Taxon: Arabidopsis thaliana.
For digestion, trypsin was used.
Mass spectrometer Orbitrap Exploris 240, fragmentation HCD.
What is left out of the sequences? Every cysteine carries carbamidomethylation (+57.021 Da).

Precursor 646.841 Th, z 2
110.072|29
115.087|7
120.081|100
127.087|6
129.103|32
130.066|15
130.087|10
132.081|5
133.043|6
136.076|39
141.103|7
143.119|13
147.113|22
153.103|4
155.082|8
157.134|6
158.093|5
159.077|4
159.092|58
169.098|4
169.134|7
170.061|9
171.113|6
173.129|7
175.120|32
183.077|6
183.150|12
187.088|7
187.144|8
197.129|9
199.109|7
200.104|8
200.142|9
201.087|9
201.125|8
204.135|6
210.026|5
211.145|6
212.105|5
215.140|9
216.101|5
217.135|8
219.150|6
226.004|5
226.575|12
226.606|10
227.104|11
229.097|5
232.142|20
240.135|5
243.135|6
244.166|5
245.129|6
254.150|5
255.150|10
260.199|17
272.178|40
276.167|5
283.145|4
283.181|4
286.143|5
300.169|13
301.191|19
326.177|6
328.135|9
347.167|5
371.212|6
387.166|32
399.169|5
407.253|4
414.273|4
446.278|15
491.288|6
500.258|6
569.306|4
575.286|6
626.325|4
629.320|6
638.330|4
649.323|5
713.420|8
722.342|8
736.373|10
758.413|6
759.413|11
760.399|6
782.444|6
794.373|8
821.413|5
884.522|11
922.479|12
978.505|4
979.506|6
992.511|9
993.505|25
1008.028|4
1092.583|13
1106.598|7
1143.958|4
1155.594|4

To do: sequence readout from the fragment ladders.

Precursor (2+) at m/z 646.841: neutral mass 1291.667 Da.

With water plus a proton (19.018) as the starting point, the y ladder from the C-terminus reads:
y1 175.120: +156.102 = R
y2 232.142: +57.022 = G
y3 347.167: +115.025 = maybe D
y? 759.413: +412.246 = residues left unassigned
y? 922.479: +163.066 = Y
y? 993.505: +71.026 = A
y? 1106.598: +113.093 = L/I
Remainder from the last y ion to MH+: 186.08 = W

Here is the b series, read from the N-terminus and starting from a proton (1.007):
b2 300.169: +299.162 = a gap that could be L/I + W
b3 371.212: +71.043 = A

Sequence with mass gaps: WLAY<412.246><115.025>GR. L stands for leucine or isoleucine, which have the same mass.

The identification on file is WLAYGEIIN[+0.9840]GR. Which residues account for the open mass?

Gap 412.246 -> GEII (412.232)
Gap 115.025 -> N[+0.9840] (115.027)
Calculated mass 1291.656 Da; observed 1291.667 Da.

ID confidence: near certain, 98%
Fragment matches: 175.120 (y1), 232.142 (y2), 347.167 (y3), 759.413 (y7), 922.479 (y8), 993.505 (y9), 1106.598 (y10), 300.169 (b2), 371.212 (b3), 158.093 (y1-NH3), 272.178 (a2), 638.330 (precursor-NH3²⁺), 286.143 (IN[+0.9840]G internal), 136.076 (Imm-Y), 159.092 (Imm-W)